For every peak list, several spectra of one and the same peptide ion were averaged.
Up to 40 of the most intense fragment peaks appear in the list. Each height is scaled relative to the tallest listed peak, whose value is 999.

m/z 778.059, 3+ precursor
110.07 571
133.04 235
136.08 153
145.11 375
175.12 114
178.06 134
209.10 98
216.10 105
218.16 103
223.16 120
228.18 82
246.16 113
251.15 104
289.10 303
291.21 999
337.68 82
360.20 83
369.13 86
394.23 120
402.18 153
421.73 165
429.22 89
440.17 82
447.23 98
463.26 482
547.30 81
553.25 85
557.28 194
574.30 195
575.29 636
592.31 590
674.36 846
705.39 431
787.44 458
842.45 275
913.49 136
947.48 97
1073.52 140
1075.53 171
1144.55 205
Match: [+144.1021]-TNSQVIC[+57.0215]QIAC[+57.0215]AHIEGDK[+144.1021] [very high]
Calculated monoisotopic mass: 2331.1555 Da
Bonds covered: 16 of 17
Peak assignments: [(291.21, "y1"), (463.26, "y3"), (592.31, "y4"), (705.39, "y5"), (842.45, "y6"), (421.73, "y6++"), (913.49, "y7"), (1073.52, "y8"), (1144.55, "y9"), (246.16, "b1"), (360.20, "b2"), (447.23, "b3"), (575.29, "b4"), (674.36, "b5"), (787.44, "b6"), (947.48, "b7"), (1075.53, "b8"), (574.30, "y4-H2O"), (429.22, "b3-H2O"), (557.28, "b4-H2O"), (218.16, "a1"), (547.30, "a4"), (209.10, "int(AH)"), (216.10, "int(SQ)"), (223.16, "int(HI-CO)"), (251.15, "int(HI)"), (289.10, "int(C[+57.0215]Q)"), (369.13, "int(C[+57.0215]AH)"), (402.18, "int(IC[+57.0215]Q)"), (440.17, "int(AC[+57.0215]AH)"), (110.07, "H immonium"), (133.04, "C(cam) immonium"), (145.11, "cleaved tag")]

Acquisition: The sample was prepared from Plasmodium falciparum. Fragmentation: HCD.